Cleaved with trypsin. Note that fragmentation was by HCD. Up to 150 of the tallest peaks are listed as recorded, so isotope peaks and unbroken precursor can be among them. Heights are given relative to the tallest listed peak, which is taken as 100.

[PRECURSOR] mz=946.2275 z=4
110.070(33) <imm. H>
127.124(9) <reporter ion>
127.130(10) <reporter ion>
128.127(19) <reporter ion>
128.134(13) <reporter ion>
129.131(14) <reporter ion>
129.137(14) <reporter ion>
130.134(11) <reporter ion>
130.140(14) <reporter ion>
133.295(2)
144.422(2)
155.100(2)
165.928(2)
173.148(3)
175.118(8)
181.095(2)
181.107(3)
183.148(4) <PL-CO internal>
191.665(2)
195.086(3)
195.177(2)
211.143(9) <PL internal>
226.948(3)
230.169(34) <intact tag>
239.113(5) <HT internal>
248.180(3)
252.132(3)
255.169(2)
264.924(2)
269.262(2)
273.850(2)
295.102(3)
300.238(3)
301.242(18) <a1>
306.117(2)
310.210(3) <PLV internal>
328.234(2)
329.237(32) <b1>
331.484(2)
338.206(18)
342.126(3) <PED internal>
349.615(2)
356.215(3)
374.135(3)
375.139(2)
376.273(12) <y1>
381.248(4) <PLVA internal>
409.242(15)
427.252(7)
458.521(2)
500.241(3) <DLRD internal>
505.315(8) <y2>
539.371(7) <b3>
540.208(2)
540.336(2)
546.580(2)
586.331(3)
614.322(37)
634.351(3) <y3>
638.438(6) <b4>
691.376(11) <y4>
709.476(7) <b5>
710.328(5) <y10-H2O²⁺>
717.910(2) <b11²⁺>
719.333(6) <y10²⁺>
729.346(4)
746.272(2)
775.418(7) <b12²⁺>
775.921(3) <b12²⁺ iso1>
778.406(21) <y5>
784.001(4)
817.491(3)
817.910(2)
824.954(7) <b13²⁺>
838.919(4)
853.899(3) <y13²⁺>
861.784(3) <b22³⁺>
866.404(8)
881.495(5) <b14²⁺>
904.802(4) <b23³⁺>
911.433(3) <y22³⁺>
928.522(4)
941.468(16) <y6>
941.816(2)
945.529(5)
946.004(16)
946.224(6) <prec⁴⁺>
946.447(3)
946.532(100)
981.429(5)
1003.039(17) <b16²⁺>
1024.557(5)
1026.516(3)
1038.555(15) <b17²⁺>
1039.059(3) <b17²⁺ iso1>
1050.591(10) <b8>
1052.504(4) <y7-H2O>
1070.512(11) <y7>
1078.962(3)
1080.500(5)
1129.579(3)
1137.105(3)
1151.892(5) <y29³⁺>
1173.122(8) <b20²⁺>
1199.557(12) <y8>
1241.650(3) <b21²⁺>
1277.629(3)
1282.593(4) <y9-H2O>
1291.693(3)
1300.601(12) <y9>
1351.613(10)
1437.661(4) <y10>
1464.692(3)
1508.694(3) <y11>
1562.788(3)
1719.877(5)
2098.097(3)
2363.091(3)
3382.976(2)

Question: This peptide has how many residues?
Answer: 30 amino acid residues.

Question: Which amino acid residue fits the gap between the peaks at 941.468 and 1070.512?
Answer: That is a gap of 129.044, so it matches glutamate (E) (residue mass 129.043).

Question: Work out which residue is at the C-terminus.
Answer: Lysine (K).

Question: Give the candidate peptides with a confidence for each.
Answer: [TMT6plex]-VPLVAPEDLRDDVIENAPTAHTEEYSGEEK[TMT6plex], probability 99%

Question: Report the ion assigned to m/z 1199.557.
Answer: That peak, m/z 1199.557, is y8: the last 8 residues (EEYSGEEK), charge 1+.

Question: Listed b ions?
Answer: b1, b3, b4, b5, b8, b11, b12, b13, b14, b16, b17, b20, b21, b22 and b23.